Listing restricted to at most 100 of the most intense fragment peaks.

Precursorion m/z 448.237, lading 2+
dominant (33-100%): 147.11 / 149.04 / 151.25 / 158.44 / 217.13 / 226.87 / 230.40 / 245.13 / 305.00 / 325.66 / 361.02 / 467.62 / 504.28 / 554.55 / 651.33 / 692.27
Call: FPFTANAK
ID confidence: 0.90
Formula: C43H62N10O11; Bonds covered: 3 of 7; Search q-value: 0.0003; Source protein: Dihydrolipoyl dehydrogenase (lpdC, P9WHH9); Location: 377-384; Species: Mycobacterium tuberculosis; Observed mass: 894.459 Da
Ions assigned:
* 147.11 = y1
* 217.13 = a2
* 245.13 = b2
* 504.28 = y5
* 651.33 = y6

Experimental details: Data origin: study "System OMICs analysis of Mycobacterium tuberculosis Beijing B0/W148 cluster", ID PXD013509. The sample originates from Mycobacterium tuberculosis. The sample: material: cells; medium: Middlebrook 7H9 with OADC; extract: whole-cell lysate, in-gel trypsin digest. Peptides were generated by digestion with trypsin. The peptides were measured on Q Exactive.